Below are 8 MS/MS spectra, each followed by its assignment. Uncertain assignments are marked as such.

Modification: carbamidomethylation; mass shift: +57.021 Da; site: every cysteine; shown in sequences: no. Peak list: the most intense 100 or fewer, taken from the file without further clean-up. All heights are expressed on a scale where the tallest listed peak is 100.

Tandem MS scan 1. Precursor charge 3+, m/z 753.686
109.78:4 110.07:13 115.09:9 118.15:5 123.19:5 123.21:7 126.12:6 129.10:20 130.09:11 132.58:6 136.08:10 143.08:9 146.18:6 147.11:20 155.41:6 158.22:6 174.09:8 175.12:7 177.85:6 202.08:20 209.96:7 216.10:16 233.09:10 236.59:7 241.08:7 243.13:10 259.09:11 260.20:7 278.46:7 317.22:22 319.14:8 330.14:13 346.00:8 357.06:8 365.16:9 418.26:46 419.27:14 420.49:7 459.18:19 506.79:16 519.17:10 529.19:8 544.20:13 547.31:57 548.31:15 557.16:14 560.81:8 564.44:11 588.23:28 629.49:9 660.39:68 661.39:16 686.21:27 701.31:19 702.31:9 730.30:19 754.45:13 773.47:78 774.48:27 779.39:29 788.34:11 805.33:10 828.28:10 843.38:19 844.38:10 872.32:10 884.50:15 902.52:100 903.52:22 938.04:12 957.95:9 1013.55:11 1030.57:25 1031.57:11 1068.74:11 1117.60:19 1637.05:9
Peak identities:
  115.09 a2
  129.10 y1-H2O
  130.09 y1-NH3
  136.08 imm(Y)
  143.08 b2
  147.11 y1
  174.09 int(SN-CO)
  202.08 int(SN)
  216.10 int(SQ)
  241.08 int(EE-H2O)
  243.13 int(EL)
  259.09 int(EE)
  260.20 y2
  317.22 y3
  330.14 int(NSQ)
  418.26 y4
  419.27 y4 M+1
  459.18 int(NSQE)
  506.79 y9-H2O^2+
  547.31 y5
  548.31 y5 M+1
  557.16 int(PS[Phospho]YE)
  660.39 y6
  661.39 y6 M+1
  686.21 int(PS[Phospho]YEE)
  730.30 b7-H3PO4
  773.47 y7
  774.48 y7 M+1
  828.28 b7
  843.38 b8-H3PO4
  844.38 b8-H3PO4 M+1
  884.50 y8-H2O
  902.52 y8
  903.52 y8 M+1
  1013.55 y9-NH3
  1030.57 y9
  1031.57 y9 M+1
  1117.60 y10
Top hit: AAPS[Phospho]YEELSNSQELLETGIK (confidence 95%)
PTMs: phosphorylation on S4
Formula: C94H152N23O39P
Calculated mass: 2258.0355 Da
Bond coverage: 12 of 19

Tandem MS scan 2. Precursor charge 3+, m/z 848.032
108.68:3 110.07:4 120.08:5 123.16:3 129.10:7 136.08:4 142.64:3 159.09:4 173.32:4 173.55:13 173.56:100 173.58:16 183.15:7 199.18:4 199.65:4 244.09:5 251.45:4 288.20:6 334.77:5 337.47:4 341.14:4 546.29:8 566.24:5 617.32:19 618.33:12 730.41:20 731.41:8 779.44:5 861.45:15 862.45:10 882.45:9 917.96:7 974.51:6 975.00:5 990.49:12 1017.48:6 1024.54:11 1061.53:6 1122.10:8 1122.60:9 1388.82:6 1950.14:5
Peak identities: no assignments
Top hit: none found

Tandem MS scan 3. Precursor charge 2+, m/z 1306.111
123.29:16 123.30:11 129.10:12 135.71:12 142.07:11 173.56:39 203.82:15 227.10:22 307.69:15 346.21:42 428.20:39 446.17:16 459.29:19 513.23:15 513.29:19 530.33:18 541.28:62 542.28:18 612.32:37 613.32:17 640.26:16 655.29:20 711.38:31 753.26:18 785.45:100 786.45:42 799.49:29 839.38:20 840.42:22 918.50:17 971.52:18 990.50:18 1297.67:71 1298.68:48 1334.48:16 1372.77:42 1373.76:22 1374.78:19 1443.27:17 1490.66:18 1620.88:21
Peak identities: no assignments
Top hit: no confident match

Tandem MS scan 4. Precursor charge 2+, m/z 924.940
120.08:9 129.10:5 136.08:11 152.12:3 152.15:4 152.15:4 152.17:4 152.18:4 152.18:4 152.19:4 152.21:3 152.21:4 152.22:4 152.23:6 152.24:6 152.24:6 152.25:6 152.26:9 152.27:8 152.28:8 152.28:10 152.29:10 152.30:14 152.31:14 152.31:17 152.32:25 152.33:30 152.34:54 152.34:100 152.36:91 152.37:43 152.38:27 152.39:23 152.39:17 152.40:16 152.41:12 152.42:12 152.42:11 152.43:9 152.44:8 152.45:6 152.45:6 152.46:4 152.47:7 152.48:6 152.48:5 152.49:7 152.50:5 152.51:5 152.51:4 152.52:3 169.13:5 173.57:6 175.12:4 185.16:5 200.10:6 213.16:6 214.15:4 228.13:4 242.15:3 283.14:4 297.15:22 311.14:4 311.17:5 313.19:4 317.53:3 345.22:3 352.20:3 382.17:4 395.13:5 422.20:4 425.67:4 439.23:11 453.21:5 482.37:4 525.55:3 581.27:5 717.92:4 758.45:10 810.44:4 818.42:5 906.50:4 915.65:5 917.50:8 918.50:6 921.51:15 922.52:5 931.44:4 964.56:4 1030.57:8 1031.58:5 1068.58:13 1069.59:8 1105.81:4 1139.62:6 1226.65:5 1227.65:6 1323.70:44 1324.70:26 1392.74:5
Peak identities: no assignments
Top hit: unassigned

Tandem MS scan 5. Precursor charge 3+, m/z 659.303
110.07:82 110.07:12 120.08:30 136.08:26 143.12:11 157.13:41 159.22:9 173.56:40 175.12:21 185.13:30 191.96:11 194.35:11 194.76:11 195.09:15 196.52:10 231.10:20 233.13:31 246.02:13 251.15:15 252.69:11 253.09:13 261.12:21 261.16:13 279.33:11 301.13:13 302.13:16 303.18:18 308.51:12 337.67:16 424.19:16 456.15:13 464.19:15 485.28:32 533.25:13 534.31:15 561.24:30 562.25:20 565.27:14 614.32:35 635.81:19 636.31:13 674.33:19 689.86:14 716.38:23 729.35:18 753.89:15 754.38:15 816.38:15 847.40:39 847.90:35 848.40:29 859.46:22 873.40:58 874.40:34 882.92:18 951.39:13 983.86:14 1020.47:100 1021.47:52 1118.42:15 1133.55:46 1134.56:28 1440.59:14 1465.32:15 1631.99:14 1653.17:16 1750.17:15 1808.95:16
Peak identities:
  110.07 imm(H)
  120.08 imm(F)
  136.08 imm(Y)
  157.13 a2
  175.12 y1
  185.13 b2
  233.13 int(PY-CO)
  251.15 int(HL)
  261.12 int(PY)
  261.16 int(LF)
  301.13 int(YH)
  303.18 y2
  424.19 int(PYY)
  464.19 int(YYH)
  485.28 y4-H3PO4
  561.24 int(PYYH)
  562.25 int(PYYH) M+1
  614.32 y5-H3PO4
  635.81 y11-H3PO4^2+
  636.31 y11-H3PO4^2+ M+1
  674.33 int(PYYHL)
  729.35 y6-H3PO4
  816.38 y7-H3PO4
  847.40 y14-H3PO4^2+
  847.90 y14-H3PO4^2+ M+1
  848.40 y14-H3PO4^2+ M+2
  873.40 y8-H3PO4
  874.40 y8-H3PO4 M+1
  882.92 y15-H3PO4^2+
  1020.47 y9-H3PO4
  1021.47 y9-H3PO4 M+1
  1133.55 y10-H3PO4
  1134.56 y10-H3PO4 M+1
Top hit: IAPYYHLFGSDELS[Phospho]QR (confidence 99%)
PTMs: phosphorylation on S14
Formula: C87H127N22O29P
Calculated mass: 1974.8877 Da
Bond coverage: 3 of 15

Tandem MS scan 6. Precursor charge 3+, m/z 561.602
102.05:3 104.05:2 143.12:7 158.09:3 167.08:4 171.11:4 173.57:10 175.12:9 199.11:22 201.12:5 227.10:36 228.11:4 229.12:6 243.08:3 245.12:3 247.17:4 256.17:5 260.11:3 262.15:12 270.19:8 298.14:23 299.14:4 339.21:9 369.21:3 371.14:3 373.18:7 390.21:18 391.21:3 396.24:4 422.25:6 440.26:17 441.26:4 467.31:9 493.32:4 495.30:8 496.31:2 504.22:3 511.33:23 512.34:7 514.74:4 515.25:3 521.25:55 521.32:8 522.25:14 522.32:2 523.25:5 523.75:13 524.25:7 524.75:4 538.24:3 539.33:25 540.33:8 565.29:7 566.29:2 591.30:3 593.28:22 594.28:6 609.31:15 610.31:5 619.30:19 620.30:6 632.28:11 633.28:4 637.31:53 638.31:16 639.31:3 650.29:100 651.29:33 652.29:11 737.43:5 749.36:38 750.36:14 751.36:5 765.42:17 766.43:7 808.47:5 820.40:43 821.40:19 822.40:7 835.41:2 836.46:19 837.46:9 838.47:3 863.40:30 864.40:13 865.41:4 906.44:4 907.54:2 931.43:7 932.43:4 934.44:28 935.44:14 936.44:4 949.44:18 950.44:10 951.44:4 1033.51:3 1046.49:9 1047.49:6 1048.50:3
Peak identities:
  102.05 imm(E)
  104.05 imm(M)
  143.12 int(AV-CO)
  158.09 y1-NH3
  171.11 int(AV)
  175.12 y1
  199.11 int(PE-CO)
  201.12 int(TV)
  227.10 int(PE)
  228.11 int(PE) M+1
  229.12 int(VE)
  245.12 y2-NH3
  260.11 int(MQ)
  262.15 y2
  270.19 b2
  298.14 int(PEA)
  299.14 int(PEA) M+1
  339.21 b3-H3PO4
  373.18 y3-NH3
  390.21 y3
  391.21 y3 M+1
  440.26 b4-H3PO4
  441.26 b4-H3PO4 M+1
  504.22 y4-NH3
  514.74 y9-H2O^2+
  515.25 y9-H2O^2+ M+1
  521.25 y4
  522.25 y4 M+1
  523.25 y4 M+2
  523.75 y9^2+
  524.25 y9^2+ M+1
  524.75 y9^2+ M+2
  538.24 b4
  539.33 b5-H3PO4
  540.33 b5-H3PO4 M+1
  609.31 a5
  610.31 a5 M+1
  619.30 b5-H2O
  620.30 b5-H2O M+1
  632.28 y5-H2O
  633.28 y5-H2O M+1
  637.31 b5
  638.31 b5 M+1
  639.31 b5 M+2
  650.29 y5
  651.29 y5 M+1
  652.29 y5 M+2
  749.36 y6
  750.36 y6 M+1
  751.36 y6 M+2
  765.42 b7-H3PO4
  766.43 b7-H3PO4 M+1
  820.40 y7
  821.40 y7 M+1
  822.40 y7 M+2
  835.41 a7
  836.46 b8-H3PO4
  837.46 b8-H3PO4 M+1
  838.47 b8-H3PO4 M+2
  863.40 b7
  864.40 b7 M+1
  865.41 b7 M+2
  906.44 a8
  931.43 y8-H2O
  932.43 y8-H2O M+1
  934.44 b8
  935.44 b8 M+1
  936.44 b8 M+2
  949.44 y8
  950.44 y8 M+1
  951.44 y8 M+2
  1033.51 b9
  1046.49 y9
  1047.49 y9 M+1
  1048.50 y9 M+2
Top hit: RIS[Phospho]TVPEAVEMQSR (confidence 98%)
PTMs: phosphorylation on S3
Formula: C66H116N21O26PS
Calculated mass: 1681.7859 Da
Bond coverage: 11 of 13

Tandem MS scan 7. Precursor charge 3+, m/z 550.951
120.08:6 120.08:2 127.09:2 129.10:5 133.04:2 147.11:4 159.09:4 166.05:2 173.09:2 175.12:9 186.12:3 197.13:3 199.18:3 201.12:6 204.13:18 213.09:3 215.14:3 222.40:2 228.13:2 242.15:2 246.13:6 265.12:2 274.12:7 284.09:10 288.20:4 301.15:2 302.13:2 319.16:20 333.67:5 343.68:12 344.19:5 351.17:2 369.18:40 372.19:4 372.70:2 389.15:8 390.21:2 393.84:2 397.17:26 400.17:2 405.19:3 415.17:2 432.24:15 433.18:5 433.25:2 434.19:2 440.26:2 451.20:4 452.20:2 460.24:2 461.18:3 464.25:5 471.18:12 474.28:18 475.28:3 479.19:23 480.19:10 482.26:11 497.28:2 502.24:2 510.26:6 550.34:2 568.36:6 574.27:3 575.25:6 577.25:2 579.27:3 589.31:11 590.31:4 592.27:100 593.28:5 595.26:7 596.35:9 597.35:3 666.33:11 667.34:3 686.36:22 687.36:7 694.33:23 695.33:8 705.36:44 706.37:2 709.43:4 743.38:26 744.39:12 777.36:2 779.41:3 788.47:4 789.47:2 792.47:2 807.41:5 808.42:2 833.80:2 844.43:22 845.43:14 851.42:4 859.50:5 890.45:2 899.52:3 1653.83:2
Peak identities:
  127.09 b2-NH3^2+
  159.09 imm(W)
  175.12 y1
  288.20 y2
  343.68 y5^2+
  344.19 y5^2+ M+1
  372.19 y6^2+
  372.70 y6^2+ M+1
  440.26 b4-H3PO4
  474.28 y3
  475.28 y3 M+1
  497.28 b5-H3PO4
  577.25 b5-H2O
  589.31 y4
  590.31 y4 M+1
  595.26 b5
  596.35 b6-H3PO4
  597.35 b6-H3PO4 M+1
  666.33 a6
  667.34 a6 M+1
  686.36 y5
  687.36 y5 M+1
  694.33 b6
  695.33 b6 M+1
  709.43 b7-H3PO4
  743.38 y6
  744.39 y6 M+1
  779.41 a7
  807.41 b7
  808.42 b7 M+1
  844.43 y7
  845.43 y7 M+1
  890.45 b8-H2O
Top hit: LRS[Phospho]TGVLTGPDWLR (confidence 85%) / LRST[Phospho]GVLTGPDWLR (confidence 15%)
Too few site-determining ions to place the modification firmly.
PTMs: phosphorylation on S3
Formula: C70H116N21O23P
Calculated mass: 1649.8291 Da
Bond coverage: 9 of 13

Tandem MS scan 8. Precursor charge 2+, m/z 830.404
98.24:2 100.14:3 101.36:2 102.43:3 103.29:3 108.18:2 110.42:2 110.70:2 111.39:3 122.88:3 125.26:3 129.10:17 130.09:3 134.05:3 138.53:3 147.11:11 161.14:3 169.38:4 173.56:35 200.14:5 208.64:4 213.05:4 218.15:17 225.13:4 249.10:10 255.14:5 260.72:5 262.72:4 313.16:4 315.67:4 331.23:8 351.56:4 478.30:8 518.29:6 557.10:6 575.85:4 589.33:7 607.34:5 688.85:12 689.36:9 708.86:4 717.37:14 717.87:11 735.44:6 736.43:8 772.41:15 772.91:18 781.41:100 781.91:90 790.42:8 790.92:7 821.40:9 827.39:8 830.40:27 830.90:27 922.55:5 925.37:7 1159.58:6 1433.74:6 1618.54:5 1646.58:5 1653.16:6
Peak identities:
  129.10 y1-H2O
  130.09 y1-NH3
  147.11 y1
  200.14 y2-H2O
  218.15 y2
  255.14 b3-H3PO4
  331.23 y3
  478.30 y4
  518.29 int(KEFL)
  589.33 y5-H2O
  607.34 y5
  688.85 y12-H3PO4^2+
  689.36 y12-H3PO4^2+ M+1
  717.37 y13-H3PO4^2+
  717.87 y13-H3PO4^2+ M+1
  735.44 y6
  781.41 p-H3PO4^2+
  781.91 p-H3PO4^2+ M+1
  821.40 p-H2O^2+
  827.39 b8-H3PO4
  830.40 p^2+
  830.90 p^2+ M+1
  925.37 b8
  1433.74 y13-H3PO4
Top hit: KGS[Phospho]EQESVKEFLAK (confidence 60%) / KGSEQES[Phospho]VKEFLAK (confidence 40%)
Too few site-determining ions to place the modification firmly.

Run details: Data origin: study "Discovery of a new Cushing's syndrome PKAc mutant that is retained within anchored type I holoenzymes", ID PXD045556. The study's record names Escherichia coli and Homo sapiens. This study characterises a Cushing's syndrome driver mutation in the PKA catalytic subunit (PKAc W196G). These runs measure autophosphorylation of wild-type and W196G PKAc proteins purified from E. coli, comparing tryptic digests of the two forms by quantitative mass spectrometry.